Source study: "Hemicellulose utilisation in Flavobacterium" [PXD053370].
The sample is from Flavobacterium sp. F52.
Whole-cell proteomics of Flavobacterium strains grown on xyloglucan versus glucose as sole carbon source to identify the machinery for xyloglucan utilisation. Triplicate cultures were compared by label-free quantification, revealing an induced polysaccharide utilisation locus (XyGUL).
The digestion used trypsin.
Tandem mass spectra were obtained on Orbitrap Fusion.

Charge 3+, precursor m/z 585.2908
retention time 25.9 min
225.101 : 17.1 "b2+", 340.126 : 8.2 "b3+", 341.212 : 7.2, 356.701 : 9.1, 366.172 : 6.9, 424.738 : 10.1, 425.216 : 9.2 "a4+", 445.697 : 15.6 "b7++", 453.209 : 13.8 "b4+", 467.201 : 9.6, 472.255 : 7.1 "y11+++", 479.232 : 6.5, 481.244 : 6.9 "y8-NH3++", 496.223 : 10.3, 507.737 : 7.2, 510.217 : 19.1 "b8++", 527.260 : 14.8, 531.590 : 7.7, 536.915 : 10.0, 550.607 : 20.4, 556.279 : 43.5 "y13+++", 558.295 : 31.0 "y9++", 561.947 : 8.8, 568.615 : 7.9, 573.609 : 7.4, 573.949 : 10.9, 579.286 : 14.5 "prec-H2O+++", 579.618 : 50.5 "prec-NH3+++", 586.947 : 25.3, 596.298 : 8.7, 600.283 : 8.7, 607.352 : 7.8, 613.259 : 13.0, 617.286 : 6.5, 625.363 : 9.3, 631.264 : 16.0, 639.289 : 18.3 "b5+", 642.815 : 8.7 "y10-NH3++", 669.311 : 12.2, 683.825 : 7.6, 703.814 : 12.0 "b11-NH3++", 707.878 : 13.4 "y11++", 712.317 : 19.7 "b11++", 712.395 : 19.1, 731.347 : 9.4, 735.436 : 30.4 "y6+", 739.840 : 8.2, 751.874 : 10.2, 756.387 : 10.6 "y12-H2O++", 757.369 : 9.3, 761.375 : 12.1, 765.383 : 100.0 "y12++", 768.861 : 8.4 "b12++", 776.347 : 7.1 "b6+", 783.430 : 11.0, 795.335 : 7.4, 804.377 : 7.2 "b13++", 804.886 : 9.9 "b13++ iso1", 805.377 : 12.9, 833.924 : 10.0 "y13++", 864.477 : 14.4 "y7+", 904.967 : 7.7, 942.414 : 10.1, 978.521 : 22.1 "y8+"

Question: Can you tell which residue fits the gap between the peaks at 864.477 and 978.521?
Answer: Taking the difference yields 114.044, in agreement with asparagine (N), residue mass 114.043.

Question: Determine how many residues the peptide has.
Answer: 14 residues in total.

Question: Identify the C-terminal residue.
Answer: Lysine [K].

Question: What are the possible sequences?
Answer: SHDLWHNEFKELAK 99%